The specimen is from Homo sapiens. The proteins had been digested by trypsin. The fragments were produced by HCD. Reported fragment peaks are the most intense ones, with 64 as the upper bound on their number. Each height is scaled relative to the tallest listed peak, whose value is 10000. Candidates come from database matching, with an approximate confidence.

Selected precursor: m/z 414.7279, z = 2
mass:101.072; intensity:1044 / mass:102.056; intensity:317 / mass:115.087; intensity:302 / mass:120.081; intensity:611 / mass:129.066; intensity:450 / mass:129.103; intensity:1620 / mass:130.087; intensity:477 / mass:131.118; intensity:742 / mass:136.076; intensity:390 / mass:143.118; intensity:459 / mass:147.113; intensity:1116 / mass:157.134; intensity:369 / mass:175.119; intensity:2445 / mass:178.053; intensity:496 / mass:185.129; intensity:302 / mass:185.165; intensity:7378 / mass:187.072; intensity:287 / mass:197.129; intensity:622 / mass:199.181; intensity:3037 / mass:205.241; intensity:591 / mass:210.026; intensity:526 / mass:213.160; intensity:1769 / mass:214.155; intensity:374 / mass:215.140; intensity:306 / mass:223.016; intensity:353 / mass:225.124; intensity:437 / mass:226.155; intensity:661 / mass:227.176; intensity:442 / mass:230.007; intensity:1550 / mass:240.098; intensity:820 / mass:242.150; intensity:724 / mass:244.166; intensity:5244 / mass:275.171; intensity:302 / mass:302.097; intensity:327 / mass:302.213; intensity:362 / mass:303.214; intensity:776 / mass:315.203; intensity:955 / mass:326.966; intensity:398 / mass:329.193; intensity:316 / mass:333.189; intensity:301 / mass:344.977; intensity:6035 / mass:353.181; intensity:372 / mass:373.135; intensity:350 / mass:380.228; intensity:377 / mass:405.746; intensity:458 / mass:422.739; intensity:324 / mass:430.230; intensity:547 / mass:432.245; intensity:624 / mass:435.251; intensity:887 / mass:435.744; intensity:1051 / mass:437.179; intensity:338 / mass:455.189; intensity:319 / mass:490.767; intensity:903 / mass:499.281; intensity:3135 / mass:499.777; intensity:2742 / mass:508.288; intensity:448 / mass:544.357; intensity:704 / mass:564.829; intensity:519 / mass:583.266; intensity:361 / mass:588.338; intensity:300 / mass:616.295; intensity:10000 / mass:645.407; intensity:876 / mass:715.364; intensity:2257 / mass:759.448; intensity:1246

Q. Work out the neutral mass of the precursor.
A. First m/z − 1.00728, then × 2: 827.441 Da.

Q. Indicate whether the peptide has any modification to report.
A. None.

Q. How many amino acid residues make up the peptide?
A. A total of 8 residues.

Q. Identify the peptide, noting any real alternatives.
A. LVGEDAPK
P(correct): 99%

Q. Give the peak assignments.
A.
ion	m/z
y1	147.113
y2	244.166
y3	315.203
y4	430.230
y6	616.295
y7	715.364
b2	213.160
y1-18	129.103
y1-17	130.087
y2-18	226.155
a2	185.165
GED internal	302.097
GEDA internal	373.135
imm. E	102.056

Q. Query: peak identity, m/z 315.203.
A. m/z 315.203 corresponds to y3, i.e. the last 3 residues (APK), charge 1+.